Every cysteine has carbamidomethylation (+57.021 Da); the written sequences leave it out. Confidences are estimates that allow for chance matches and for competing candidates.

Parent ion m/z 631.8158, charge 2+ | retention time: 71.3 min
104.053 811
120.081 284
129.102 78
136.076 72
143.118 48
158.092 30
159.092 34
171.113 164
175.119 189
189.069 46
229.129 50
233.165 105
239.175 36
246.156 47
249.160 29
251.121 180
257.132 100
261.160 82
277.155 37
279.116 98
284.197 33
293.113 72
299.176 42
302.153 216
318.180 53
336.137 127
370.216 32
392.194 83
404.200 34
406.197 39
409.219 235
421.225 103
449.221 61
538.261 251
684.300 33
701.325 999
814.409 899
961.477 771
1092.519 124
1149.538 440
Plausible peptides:
* LGMFLYEYAR | 99%
Modified residues: none
Elemental formula: C60H87N13O15S
Matched intensity: 94%
Backbone bonds with an ion: 9 of 9
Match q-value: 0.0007
Protein match: Albumin (ALB, P02768)
Position in protein: 351-360
Protein's organism: Homo sapiens
Precursor neutral mass: 1261.617 Da
Specificity: one end was not made by the enzyme
Stretches of unproven order: none
Peak labels:
104.053  immonium M
120.081  immonium F
136.076  immonium Y
143.118  a2
158.092  y1-NH3
171.113  b2
175.119  y1
189.069  int. GM
229.129  y2-NH3
233.165  int. FL-CO
246.156  y2
249.160  int. LY-CO
251.121  int. MF-CO
261.160  int. FL
277.155  int. LY
279.116  int. MF
293.113  int. YE
302.153  b3
336.137  int. GMF
392.194  y3-NH3
406.197  int. LYE
409.219  y3
421.225  a4
449.221  b4
538.261  y4
684.300  y5-NH3
701.325  y5
814.409  y6
961.477  y7
1092.519  y8
1149.538  y9

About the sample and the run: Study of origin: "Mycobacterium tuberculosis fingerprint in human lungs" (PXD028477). The study covers Homo sapiens and Mycobacterium tuberculosis H37Rv. The sample: material: exhaled breath condensate; extract: total protein, trypsin digest. Cleavage enzyme: trypsin. Mass spectrometer: Q Exactive HF-X.